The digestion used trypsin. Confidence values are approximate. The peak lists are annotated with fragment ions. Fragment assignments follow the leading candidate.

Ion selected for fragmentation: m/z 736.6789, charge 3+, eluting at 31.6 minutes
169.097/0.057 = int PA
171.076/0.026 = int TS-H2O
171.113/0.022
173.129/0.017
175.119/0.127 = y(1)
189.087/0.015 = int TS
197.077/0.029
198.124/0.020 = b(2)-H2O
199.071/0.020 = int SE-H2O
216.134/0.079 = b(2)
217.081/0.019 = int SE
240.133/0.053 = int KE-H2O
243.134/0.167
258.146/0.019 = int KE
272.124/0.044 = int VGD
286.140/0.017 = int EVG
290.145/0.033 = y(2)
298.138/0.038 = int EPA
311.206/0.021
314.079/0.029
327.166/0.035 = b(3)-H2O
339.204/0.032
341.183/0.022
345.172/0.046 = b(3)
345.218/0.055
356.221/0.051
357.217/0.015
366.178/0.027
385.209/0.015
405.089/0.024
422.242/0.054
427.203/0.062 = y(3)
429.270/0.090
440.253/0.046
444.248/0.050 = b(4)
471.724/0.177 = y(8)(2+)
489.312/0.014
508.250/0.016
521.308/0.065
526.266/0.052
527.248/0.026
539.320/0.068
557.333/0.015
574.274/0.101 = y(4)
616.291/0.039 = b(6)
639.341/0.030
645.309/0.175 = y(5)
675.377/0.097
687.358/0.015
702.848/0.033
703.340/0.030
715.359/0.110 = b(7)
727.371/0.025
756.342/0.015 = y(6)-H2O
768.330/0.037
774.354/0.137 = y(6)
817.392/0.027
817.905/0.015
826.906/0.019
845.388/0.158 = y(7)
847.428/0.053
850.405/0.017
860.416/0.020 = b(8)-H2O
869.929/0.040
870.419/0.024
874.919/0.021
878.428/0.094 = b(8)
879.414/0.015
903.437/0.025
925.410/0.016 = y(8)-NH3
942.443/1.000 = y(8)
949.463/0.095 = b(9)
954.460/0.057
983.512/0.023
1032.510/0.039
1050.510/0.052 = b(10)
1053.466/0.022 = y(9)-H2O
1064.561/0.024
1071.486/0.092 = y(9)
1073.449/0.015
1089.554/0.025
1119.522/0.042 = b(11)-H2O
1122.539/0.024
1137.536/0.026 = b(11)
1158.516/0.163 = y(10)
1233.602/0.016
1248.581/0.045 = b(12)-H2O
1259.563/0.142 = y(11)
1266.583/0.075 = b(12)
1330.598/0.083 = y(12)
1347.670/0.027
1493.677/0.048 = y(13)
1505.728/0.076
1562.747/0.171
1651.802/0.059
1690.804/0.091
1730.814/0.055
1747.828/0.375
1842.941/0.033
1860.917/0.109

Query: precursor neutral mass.
2207.015 Da, obtained as 3 × (m/z − 1.00728).

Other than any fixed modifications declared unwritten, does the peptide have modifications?
No modifications to list.

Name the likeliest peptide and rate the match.
- SKEVGDVYATSEPAEAFHDR, secure, 99%

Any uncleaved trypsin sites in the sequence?
Yes, 1; the enzyme did not cut after K2.

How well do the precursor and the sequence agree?
Taking 736.6783 as the calculated m/z, the error equals +0.8 ppm.

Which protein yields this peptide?
PCI domain-containing protein (SMACR_03664, A0A8S9A1V5), residues 475 to 494.

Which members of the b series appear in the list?
b2, b3, b4, b6, b7, b8, b9, b10, b11 and b12.